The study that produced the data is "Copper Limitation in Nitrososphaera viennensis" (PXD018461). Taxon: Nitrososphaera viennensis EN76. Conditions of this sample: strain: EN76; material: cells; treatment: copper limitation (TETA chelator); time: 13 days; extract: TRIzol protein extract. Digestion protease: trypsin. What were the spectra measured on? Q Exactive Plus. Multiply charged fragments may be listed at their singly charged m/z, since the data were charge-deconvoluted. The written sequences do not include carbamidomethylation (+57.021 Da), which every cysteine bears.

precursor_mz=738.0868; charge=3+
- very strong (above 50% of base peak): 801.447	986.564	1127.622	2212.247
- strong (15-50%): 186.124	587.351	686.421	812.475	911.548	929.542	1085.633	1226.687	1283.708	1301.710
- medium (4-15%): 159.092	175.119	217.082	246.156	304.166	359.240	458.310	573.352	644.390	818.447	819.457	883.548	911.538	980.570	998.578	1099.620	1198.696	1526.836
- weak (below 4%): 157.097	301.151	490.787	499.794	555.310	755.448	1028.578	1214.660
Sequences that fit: {"GVFIRAPAVSEVGKDVEVIAR": "99%"}
Mods: none
Monoisotopic mass: 2211.2376 Da
Bond coverage: 17 of 20
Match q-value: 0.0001
Source protein: Pyridoxal 5'-phosphate synthase subunit PdxT (pdxT, A0A060HQ20)
Residues: 148-168
Taxon: Nitrososphaera viennensis
Precursor neutral mass: 2211.239 Da
Stretches of unproven order: G1-V2, I4-R5, P7-A8
Matched peaks: 157.10 is b2 | 175.12 is y1 | 186.12 is internal GK | 217.08 is internal SE | 246.16 is y2 | 301.15 is internal GKD | 304.17 is b3 | 359.24 is y3 | 458.31 is y4 | 490.79 is b10-H2O(2+) | 499.79 is b10(2+) | 555.31 is b11-H2O(2+) | 573.35 is b5 | 587.35 is y5 | 644.39 is b6 | 686.42 is y6 | 801.45 is y7 | 812.48 is b8 | 883.55 is a9 | 911.54 is y8-H2O | 911.55 is b9 | 929.54 is y8 | 980.57 is b10-H2O | 986.56 is y9 | 998.58 is b10 | 1028.58 is y19(2+) | 1085.63 is y10 | 1099.62 is a11 | 1127.62 is b11 | 1198.70 is a12 | 1226.69 is b12 | 1283.71 is b13 | 1301.71 is y12 | 1526.84 is b15 | 2212.25 is p